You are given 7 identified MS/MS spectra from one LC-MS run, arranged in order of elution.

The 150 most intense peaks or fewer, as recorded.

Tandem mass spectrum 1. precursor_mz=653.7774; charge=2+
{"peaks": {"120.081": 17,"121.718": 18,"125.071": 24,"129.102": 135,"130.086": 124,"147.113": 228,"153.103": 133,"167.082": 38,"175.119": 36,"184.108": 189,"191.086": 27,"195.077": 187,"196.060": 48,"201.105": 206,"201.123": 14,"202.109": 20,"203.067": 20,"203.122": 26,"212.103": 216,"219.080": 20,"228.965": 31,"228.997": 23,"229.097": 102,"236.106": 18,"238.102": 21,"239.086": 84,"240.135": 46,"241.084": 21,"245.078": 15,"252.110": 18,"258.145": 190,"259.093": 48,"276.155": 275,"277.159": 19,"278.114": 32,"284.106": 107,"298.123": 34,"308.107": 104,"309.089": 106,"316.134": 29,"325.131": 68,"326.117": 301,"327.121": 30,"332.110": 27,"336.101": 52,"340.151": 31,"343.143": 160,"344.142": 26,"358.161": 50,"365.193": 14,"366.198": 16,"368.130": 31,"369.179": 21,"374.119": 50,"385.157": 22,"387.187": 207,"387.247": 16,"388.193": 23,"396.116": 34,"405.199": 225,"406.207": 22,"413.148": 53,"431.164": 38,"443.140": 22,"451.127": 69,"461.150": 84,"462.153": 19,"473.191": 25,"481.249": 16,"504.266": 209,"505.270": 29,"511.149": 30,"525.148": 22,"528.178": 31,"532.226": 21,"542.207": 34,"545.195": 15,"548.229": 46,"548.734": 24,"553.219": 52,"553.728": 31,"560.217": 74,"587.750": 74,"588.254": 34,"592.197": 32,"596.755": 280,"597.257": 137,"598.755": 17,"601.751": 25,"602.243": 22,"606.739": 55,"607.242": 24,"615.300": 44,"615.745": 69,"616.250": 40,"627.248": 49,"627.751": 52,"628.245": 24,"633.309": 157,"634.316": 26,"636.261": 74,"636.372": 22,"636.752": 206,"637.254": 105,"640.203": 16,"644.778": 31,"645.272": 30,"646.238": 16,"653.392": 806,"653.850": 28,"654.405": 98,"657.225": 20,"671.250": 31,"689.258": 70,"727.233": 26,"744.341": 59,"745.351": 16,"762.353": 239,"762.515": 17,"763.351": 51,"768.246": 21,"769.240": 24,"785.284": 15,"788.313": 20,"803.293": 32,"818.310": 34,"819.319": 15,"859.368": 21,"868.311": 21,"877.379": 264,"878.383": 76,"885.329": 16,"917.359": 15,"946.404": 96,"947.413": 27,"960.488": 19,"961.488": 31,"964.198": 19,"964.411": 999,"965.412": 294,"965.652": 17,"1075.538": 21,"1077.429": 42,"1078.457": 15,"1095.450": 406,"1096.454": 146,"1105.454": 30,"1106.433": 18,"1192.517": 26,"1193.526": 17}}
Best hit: NPMSDEEVEEK, 99%
Modified residues: none | Calculated monoisotopic mass: 1305.5395 Da | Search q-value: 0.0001
What each peak is:
964.411,y8
1095.450,y9
326.117,b3-NH3
965.412,y8+i
596.755,y10²⁺
276.155,y2
877.379,y7
762.353,y6
147.113,y1
405.199,y3
212.103,b2
504.266,y4
387.187,y3-H2O
258.145,y2-H2O
184.108,a2
195.077,b2-NH3
343.143,b3
633.309,y5
1096.454,y9+i
597.257,y10²⁺+i
129.102,y1-H2O
130.086,y1-NH3
946.404,y8-H2O
461.150,internal-SDEE
878.383,y7+i
587.750,y10-H2O²⁺
325.131,b3-H2O
744.341,y6-H2O
413.148,b4-NH3
763.351,y6+i
374.119,internal-DEE
358.161,internal-EEV
259.093,internal-EE
548.229,y9²⁺
615.300,y5-H2O
298.123,internal-PMS-H2O
588.254,y10-H2O²⁺+i
803.293,b7
528.178,b5-NH3
644.778,precursor-H2O²⁺
340.151,internal-EEV-H2O
327.121,b3-NH3+i
316.134,internal-PMS
505.270,y4+i
191.086,internal-MS-CO
947.413,y8-H2O+i
332.110,internal-SDE
634.316,y5+i
473.191,internal-DEEV
548.734,y9²⁺+i
388.193,y3-H2O+i
241.084,internal-EE-H2O
859.368,y7-H2O
219.080,internal-MS
203.067,internal-SD
657.225,b6-NH3
277.159,y2+i
462.153,internal-SDEE+i
745.351,y6-H2O+i
885.329,b8-NH3
785.284,b7-H2O
245.078,internal-DE

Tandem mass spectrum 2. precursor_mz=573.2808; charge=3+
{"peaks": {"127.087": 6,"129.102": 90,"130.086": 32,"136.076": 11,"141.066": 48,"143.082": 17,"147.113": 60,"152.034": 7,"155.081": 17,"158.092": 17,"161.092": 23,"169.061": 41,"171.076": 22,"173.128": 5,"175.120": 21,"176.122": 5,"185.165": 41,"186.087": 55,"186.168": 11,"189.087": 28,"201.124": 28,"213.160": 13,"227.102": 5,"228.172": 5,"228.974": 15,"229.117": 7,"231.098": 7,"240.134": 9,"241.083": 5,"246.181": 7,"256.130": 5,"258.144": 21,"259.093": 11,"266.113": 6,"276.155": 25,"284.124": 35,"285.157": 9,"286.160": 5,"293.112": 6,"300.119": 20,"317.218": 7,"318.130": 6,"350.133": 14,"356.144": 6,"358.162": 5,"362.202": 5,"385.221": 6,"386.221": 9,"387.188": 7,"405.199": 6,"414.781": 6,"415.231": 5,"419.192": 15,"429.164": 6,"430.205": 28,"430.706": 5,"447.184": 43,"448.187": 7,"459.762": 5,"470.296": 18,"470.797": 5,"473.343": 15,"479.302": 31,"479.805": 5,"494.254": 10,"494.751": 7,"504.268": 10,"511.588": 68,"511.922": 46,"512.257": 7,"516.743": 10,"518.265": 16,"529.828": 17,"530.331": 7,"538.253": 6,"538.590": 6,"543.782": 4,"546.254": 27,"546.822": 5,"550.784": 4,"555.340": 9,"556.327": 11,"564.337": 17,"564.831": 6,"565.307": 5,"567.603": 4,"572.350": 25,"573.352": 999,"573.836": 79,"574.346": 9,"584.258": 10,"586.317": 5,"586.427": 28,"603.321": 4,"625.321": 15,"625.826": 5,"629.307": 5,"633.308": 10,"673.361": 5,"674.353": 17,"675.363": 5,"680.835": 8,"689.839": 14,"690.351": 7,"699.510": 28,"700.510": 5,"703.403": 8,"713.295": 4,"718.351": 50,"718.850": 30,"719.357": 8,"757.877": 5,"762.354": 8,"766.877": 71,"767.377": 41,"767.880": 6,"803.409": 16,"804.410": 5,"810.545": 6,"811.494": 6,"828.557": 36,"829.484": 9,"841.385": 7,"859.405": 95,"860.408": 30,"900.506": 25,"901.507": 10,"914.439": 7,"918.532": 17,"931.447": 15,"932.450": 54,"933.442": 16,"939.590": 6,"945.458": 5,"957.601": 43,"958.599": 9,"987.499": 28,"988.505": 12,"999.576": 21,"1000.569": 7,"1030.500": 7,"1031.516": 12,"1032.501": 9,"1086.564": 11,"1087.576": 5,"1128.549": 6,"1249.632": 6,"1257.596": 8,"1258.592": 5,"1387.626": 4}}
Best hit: ANPGEYVKPEEVEEK, 99%
Modified residues: none | Calculated monoisotopic mass: 1716.8206 Da | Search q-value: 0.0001
What each peak is:
859.405,y7
129.102,y1-H2O
766.877,y13²⁺
511.588,y13³⁺
147.113,y1
186.087,b2
718.351,y12²⁺
511.922,y13³⁺+i
447.184,internal-PGEY
169.061,b2-NH3
767.377,y13²⁺+i
284.124,internal-PGE
130.086,y1-NH3
860.408,y7+i
718.850,y12²⁺+i
430.205,y7²⁺
987.499,y8
546.254,internal-PGEYV
276.155,y2
258.144,y2-H2O
674.353,internal-PGEYVK
158.092,a2
625.321,y10²⁺
350.133,internal-GEY
689.839,y11²⁺
988.505,y8+i
136.076,Imm-Y
1086.564,y9
504.268,y4
633.308,y5
494.254,y8²⁺
584.258,internal-PEEVE
762.354,y6
680.835,y11-H2O²⁺
719.357,y12²⁺+2i
512.257,y13³⁺+2i
387.188,y3-H2O
841.385,y7-H2O
448.187,internal-PGEY+i
494.751,y8²⁺+i
356.144,internal-PEE
405.199,y3
767.880,y13²⁺+2i
1249.632,y10
266.113,b3-NH3
757.877,y13-H2O²⁺
430.706,y7²⁺+i
625.826,y10²⁺+i
358.162,internal-EEV
1087.576,y9+i
543.782,y9²⁺
567.603,precursor-NH3³⁺
713.295,internal-PEEVEE

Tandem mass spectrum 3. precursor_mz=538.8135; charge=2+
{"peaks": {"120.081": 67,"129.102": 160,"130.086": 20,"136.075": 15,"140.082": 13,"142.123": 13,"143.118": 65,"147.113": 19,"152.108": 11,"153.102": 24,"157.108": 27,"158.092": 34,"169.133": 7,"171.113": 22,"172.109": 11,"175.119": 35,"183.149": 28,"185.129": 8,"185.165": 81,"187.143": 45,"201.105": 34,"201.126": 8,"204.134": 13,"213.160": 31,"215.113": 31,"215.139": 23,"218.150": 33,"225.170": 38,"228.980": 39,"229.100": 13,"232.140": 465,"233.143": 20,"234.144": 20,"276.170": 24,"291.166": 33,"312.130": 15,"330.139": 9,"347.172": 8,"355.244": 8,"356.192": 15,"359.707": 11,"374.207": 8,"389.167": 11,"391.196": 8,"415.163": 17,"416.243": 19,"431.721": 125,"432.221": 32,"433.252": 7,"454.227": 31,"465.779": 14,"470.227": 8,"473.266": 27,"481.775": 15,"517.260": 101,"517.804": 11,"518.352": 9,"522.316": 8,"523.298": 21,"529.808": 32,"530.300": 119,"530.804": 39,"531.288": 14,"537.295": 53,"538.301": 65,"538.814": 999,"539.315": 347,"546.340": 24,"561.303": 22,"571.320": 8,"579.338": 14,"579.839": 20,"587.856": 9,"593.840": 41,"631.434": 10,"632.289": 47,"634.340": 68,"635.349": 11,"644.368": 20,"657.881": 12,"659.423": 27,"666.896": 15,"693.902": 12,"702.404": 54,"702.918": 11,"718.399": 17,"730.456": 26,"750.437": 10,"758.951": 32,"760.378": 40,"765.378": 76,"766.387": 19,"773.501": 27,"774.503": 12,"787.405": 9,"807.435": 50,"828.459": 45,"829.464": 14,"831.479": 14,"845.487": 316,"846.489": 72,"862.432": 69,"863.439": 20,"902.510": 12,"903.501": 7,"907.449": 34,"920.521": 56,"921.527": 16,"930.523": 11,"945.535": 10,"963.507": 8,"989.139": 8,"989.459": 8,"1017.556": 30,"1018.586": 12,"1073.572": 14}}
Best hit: RIYLLADGR, 99%
Modified residues: none | Calculated monoisotopic mass: 1075.6138 Da | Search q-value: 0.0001
What each peak is:
538.814,precursor²⁺
232.140,y2
539.315,precursor²⁺+i
845.487,b7
530.300,precursor-NH3²⁺
846.489,b7+i
920.521,y8
807.435,y7
828.459,b7-NH3
530.804,precursor-NH3²⁺+i
175.119,y1
158.092,y1-NH3
529.808,precursor-H2O²⁺
215.113,y2-NH3
157.108,y1-H2O
659.423,b5
730.456,b6
546.340,b4
233.143,y2+i
644.368,y6
921.527,y8+i
136.075,Imm-Y
531.288,y5
829.464,b7-NH3+i
902.510,b8
330.139,y3-NH3
903.501,y8-NH3
433.252,b3

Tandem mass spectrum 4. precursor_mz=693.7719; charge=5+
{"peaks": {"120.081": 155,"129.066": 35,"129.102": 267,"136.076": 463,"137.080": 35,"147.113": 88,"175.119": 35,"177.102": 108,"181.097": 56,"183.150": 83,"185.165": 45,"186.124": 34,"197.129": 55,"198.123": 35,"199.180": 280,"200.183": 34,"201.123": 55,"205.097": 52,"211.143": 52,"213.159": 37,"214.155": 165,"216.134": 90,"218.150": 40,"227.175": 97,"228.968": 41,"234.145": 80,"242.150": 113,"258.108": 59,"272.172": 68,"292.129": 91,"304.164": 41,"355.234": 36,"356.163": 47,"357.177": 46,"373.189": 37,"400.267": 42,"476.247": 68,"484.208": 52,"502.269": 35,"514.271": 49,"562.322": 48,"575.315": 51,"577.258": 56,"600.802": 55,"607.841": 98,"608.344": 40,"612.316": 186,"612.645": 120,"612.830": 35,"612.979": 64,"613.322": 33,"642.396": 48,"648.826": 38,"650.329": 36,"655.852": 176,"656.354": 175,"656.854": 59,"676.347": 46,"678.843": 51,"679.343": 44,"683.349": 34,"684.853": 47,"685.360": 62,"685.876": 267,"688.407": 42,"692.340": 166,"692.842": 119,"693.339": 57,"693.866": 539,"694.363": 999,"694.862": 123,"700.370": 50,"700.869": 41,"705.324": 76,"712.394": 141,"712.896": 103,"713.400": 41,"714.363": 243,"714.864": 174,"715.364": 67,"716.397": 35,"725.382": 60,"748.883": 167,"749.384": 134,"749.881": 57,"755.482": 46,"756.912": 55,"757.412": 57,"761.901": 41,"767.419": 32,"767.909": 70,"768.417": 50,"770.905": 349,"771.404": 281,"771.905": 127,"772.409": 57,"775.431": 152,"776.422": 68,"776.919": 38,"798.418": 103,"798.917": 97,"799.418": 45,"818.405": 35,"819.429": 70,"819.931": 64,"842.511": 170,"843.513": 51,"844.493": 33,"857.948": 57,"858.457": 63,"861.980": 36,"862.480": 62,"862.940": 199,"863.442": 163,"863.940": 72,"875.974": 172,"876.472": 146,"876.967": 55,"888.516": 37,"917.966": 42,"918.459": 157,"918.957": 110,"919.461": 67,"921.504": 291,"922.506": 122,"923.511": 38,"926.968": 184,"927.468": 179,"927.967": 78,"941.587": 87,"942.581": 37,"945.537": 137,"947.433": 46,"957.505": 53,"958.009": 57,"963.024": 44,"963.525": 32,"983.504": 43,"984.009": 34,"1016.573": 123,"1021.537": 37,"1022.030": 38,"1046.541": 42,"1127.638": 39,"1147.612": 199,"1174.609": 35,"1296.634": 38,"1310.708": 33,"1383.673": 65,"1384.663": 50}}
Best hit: GFVVSHAHLDHVGALPIYQISSSKPVYGTGISK, 99%
Modified residues: none | Calculated monoisotopic mass: 3463.8252 Da | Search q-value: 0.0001
What each peak is:
136.076,Imm-Y
770.905,b15²⁺
921.504,y9
771.404,b15²⁺+i
129.102,y1-H2O
714.363,b14²⁺
655.852,y13²⁺
656.354,y13²⁺+i
714.864,b14²⁺+i
875.974,b17²⁺
120.081,Imm-F
876.472,b17²⁺+i
712.394,y14²⁺
771.905,b15²⁺+2i
922.506,y9+i
242.150,internal-GAL
177.102,a2
712.896,y14²⁺+i
216.134,y2-H2O
147.113,y1
234.145,y2
819.429,b16²⁺
767.909,y15-NH3²⁺
776.422,y15²⁺
715.364,b14²⁺+2i
819.931,b16²⁺+i
858.457,y16²⁺+i
725.382,y7
656.854,y13²⁺+2i
857.948,y16²⁺
958.009,b18²⁺+i
772.409,b15²⁺+3i
876.967,b17²⁺+2i
600.802,b11²⁺
957.505,b18²⁺
205.097,b2
678.843,b13²⁺
768.417,y15-NH3²⁺+i
514.271,b15³⁺
562.322,y6
963.024,y18²⁺
679.343,b13²⁺+i
304.164,b3
761.901,b15-H2O²⁺
713.400,y14²⁺+2i
776.919,y15²⁺+i
1022.030,b19²⁺+i
923.511,y9+2i
1021.537,b19²⁺
650.329,b12²⁺
137.080,Imm-Y+i
502.269,internal-PIYQ
963.525,y18²⁺+i
767.419,y15-H2O²⁺
Likely also present: LLQEVISSYSDKDIQAAAK, 3+, precursor 693.70. Ions: y2 218.150, b2 227.175, b3 355.234, y7 716.397, y8 844.493, y13 1383.673

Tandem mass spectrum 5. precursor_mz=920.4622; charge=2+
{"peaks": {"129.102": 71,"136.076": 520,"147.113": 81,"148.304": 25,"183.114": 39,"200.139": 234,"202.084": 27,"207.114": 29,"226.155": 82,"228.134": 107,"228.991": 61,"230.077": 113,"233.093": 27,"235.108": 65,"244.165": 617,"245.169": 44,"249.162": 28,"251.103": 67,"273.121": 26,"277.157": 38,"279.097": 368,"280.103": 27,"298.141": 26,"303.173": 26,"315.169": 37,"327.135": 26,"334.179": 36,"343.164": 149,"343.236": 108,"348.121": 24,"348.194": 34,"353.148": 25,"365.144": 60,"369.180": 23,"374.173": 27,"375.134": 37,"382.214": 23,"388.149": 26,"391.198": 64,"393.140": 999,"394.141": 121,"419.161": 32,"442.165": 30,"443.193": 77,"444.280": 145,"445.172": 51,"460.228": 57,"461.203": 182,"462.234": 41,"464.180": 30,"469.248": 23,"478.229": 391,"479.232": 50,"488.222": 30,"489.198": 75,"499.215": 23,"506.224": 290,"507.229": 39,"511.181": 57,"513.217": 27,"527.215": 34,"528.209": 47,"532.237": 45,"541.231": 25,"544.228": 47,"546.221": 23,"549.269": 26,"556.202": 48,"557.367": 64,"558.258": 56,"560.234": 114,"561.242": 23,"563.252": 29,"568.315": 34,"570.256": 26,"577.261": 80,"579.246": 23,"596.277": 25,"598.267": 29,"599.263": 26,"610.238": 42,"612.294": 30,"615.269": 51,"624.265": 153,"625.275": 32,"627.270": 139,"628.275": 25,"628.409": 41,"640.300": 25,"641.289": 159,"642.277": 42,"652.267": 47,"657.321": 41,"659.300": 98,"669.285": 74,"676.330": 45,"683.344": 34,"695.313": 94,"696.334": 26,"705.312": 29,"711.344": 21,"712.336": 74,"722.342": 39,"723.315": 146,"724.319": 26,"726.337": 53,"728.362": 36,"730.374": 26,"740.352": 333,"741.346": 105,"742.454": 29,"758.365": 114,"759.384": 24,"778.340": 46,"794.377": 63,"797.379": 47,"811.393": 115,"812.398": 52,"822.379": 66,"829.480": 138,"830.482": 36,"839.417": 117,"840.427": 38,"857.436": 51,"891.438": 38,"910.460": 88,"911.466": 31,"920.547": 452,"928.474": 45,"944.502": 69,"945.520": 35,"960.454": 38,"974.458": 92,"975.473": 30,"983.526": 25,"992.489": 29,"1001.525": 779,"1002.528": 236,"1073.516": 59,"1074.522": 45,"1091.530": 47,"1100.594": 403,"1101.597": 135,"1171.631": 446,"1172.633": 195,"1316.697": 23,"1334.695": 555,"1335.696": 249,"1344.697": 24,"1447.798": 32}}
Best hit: YDNIYAVGDSNALTVPK, 99%
Modified residues: none | Calculated monoisotopic mass: 1838.9050 Da | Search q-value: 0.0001
What each peak is:
393.140,b3
1001.525,y10
244.165,y2
1334.695,y13
136.076,Imm-Y
1171.631,y12
1100.594,y11
478.229,a4
279.097,b2
506.224,b4
1335.696,y13+i
1002.528,y10+i
200.139,internal-NI-CO
1172.633,y12+i
641.289,a5
343.164,internal-DNI
444.280,y4
829.480,y8
1101.597,y11+i
394.141,b3+i
230.077,internal-DN
343.236,y3
228.134,internal-NI
226.155,y2-H2O
147.113,y1
489.198,b4-NH3
669.285,b5
129.102,y1-H2O
944.502,y9
251.103,a2
235.108,internal-YA
557.367,y5
391.198,internal-NIY
365.144,a3
479.232,a4+i
652.267,b5-NH3
245.169,y2+i
462.234,internal-NIYA
628.409,y6
507.229,b4+i
375.134,b3-H2O
830.482,y8+i
348.194,internal-IYA
207.114,internal-YA-CO
202.084,internal-SN
280.103,b2+i
273.121,internal-SNA
388.149,internal-DSNA

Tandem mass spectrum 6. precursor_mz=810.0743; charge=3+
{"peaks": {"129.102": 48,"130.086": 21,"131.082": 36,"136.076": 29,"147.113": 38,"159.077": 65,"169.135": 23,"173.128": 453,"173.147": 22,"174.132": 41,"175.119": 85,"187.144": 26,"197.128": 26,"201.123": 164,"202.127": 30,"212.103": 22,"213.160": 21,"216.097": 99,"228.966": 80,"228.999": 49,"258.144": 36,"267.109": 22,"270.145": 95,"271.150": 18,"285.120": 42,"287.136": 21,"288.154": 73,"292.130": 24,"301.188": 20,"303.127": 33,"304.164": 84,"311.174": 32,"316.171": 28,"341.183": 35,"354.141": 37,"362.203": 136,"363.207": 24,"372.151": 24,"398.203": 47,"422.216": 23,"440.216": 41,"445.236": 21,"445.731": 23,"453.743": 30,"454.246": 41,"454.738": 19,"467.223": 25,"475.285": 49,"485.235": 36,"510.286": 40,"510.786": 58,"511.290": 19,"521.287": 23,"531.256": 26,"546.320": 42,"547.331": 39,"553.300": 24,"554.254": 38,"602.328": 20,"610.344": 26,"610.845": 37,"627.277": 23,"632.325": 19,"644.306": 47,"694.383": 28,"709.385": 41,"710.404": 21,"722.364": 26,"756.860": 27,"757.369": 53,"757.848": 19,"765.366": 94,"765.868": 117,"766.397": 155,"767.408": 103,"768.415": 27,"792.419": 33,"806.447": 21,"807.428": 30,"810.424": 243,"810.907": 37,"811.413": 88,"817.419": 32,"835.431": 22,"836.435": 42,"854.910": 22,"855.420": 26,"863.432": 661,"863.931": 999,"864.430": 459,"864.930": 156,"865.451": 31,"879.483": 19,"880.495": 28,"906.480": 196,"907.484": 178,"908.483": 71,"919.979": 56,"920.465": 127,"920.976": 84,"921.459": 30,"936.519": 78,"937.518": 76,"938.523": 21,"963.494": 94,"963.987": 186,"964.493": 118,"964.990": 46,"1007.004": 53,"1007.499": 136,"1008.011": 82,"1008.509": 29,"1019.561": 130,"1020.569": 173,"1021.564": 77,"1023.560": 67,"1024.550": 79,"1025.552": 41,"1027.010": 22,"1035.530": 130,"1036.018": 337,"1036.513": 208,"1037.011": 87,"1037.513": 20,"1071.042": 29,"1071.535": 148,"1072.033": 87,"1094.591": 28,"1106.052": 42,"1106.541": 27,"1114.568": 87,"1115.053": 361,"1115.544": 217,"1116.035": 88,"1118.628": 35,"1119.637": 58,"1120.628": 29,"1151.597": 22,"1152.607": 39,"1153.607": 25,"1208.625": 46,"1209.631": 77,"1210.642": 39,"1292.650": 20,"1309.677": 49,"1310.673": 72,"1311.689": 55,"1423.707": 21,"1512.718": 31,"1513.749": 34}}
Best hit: SISAGSSIPVPAGIRDFENPEER, 99%
Modified residues: none | Calculated monoisotopic mass: 2427.2030 Da | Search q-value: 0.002
What each peak is:
863.931,y15²⁺+i
863.432,y15²⁺
864.430,y15²⁺+2i
173.128,a2
963.987,y17²⁺+i
201.123,b2
864.930,y15²⁺+3i
1035.530,y19²⁺
964.493,y17²⁺+2i
765.868,y13²⁺+i
216.097,internal-SAG
270.145,b3-H2O
963.494,y17²⁺
765.366,y13²⁺
1114.568,y21²⁺
175.119,y1
304.164,y2
288.154,b3
919.979,y16²⁺
1007.004,y18²⁺
398.203,b5-H2O
644.306,y5
964.990,y17²⁺+3i
1106.052,y21-NH3²⁺
174.132,a2+i
485.235,b6-H2O
341.183,b4-H2O
1512.718,y13-NH3
202.127,b2+i
1071.042,y20²⁺
756.860,y13-NH3²⁺
627.277,y5-NH3
1027.010,y19-NH3²⁺
854.910,y15-NH3²⁺
287.136,y2-NH3
271.150,b3-H2O+i

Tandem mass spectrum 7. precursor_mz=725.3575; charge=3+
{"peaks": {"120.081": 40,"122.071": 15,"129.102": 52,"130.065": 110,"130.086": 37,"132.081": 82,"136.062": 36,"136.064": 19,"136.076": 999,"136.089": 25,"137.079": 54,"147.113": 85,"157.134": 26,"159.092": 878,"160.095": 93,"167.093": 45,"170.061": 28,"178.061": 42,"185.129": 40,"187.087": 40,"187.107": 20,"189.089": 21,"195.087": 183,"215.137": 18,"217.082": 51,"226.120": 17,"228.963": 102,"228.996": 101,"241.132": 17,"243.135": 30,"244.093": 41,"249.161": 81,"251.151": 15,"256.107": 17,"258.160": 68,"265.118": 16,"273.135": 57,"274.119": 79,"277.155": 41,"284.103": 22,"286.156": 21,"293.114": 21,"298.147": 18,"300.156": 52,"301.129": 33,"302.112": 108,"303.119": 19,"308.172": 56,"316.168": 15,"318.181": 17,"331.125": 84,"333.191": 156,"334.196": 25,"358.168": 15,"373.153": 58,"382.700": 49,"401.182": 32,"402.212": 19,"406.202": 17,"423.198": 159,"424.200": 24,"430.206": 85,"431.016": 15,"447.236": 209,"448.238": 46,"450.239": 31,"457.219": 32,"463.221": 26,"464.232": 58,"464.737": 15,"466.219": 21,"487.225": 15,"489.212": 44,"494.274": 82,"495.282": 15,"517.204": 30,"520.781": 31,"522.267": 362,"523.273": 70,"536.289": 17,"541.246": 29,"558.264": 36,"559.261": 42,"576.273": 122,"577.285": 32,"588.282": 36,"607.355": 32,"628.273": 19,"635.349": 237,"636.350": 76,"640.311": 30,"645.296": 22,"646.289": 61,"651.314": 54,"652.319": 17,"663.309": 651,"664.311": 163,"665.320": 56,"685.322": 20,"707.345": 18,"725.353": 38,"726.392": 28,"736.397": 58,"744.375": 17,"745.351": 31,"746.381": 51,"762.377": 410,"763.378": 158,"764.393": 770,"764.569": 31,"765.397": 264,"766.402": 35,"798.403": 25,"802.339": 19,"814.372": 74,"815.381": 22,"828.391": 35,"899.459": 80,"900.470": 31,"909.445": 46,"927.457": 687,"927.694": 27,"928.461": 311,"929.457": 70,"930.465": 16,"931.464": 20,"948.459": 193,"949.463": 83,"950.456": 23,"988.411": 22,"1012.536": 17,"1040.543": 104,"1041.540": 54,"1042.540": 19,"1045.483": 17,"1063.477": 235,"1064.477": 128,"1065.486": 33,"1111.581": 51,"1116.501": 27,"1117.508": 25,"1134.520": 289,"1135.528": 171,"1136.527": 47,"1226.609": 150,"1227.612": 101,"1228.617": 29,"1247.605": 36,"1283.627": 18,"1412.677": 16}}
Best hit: GHLDVIEYIADWVSENWK, 99%
Modified residues: none | Calculated monoisotopic mass: 2173.0480 Da | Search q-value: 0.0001
What each peak is:
136.076,Imm-Y
159.092,Imm-W
764.393,b7
927.457,b8
663.309,y5
762.377,y6
522.267,b5
928.461,b8+i
1134.520,y9
765.397,b7+i
635.349,b6
1063.477,y8
447.236,y3
948.459,y7
195.087,b2
1135.528,y9+i
664.311,y5+i
423.198,b4
763.378,y6+i
333.191,y2
1226.609,b11
1064.477,y8+i
576.273,y4
302.112,internal-DW
1040.543,b9
1227.612,b11+i
160.095,Imm-W+i
147.113,y1
430.206,y3-NH3
331.125,internal-SEN
949.463,y7+i
494.274,a5
249.161,internal-YI-CO
899.459,a8
274.119,internal-DW-CO
636.350,b6+i
929.457,b8+2i
523.273,b5+i
258.160,internal-WV-CO
646.289,y5-NH3
736.397,a7
464.232,b8²⁺
373.153,internal-ADW
273.135,internal-NW-CO
308.172,b3
665.320,y5+2i
137.079,Imm-Y+i
1041.540,b9+i
300.156,internal-IAD
129.102,y1-H2O
1111.581,b10
217.082,internal-SE
746.381,b7-H2O
382.700,b7²⁺
1136.527,y9+2i
909.445,b8-H2O
448.238,y3+i
167.093,a2
277.155,internal-YI
244.093,internal-EN
185.129,internal-IA
725.353,precursor³⁺
130.086,y1-NH3
1247.605,y10
558.264,y4-H2O
766.402,b7+2i
1065.486,y8+2i
301.129,internal-NW
607.355,a6
401.182,internal-DWV
900.470,a8+i
745.351,y6-NH3
517.204,internal-SENW
243.135,internal-IE
1228.617,b11+2i
1116.501,y9-H2O
463.221,internal-YIAD
157.134,internal-IA-CO
334.196,y2+i
1117.508,y9-H2O+i
424.200,b4+i
645.296,y5-H2O
286.156,internal-WV
466.219,y7-NH3²⁺
189.089,internal-SE-CO
293.114,internal-EY
187.107,internal-VS
1042.540,b9+2i
303.119,internal-DW+i
215.137,internal-IE-CO
318.181,b6²⁺
930.465,b8+3i
265.118,internal-EY-CO
1412.677,b12
251.151,internal-HL
464.737,b8²⁺+i
495.282,a5+i
316.168,y2-NH3

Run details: Sample details: organism: Metallosphaera javensis; material: whole cells; treatment: none (host monoculture). Enzyme used for proteolysis: trypsin. Peptides were fragmented with HCD and the spectra were recorded on Orbitrap Exploris 480.